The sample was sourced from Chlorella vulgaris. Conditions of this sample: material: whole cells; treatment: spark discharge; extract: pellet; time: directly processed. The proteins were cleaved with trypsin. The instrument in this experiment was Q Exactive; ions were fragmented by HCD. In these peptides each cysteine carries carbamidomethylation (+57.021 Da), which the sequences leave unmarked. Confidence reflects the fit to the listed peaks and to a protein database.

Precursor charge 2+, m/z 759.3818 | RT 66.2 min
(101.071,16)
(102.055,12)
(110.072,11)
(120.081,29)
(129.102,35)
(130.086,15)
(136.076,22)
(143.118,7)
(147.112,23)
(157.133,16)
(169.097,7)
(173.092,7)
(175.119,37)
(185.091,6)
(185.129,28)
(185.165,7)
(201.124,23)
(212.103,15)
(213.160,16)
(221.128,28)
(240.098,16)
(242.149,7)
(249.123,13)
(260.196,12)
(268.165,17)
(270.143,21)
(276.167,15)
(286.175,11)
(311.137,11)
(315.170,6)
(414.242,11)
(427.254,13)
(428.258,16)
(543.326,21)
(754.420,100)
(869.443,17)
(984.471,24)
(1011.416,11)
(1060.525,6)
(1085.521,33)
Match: LATFTDDPNPAVTR
ID confidence: 99%
Competing matches: none in contention
Modifications: none | Elemental formula: C66H104N18O23 | Mass error: -2.1 ppm | Protein: Peptidase M20 dimerisation domain-containing protein (D9Q98_009857, A0A9D4TFL3) | Protein positions: 42-55 | Protein's organism: Chlorella vulgaris | Neutral mass: 1516.749 Da | Residues whose order the peaks leave open: L1-A2, P8-N9, P10-V12
Matched peaks:
ion	m/z
imm. F	120.081
a2	157.133
PA internal	169.097
AT internal	173.092
y1	175.119
b2	185.129
VT internal	201.124
PN internal	212.103
TF-CO internal	221.128
TF internal	249.123
b3-H2O	268.165
y2	276.167
b3	286.175
y4-H2O	428.258
y5	543.326
y7	754.420
y8	869.443
y9	984.471
y10	1085.521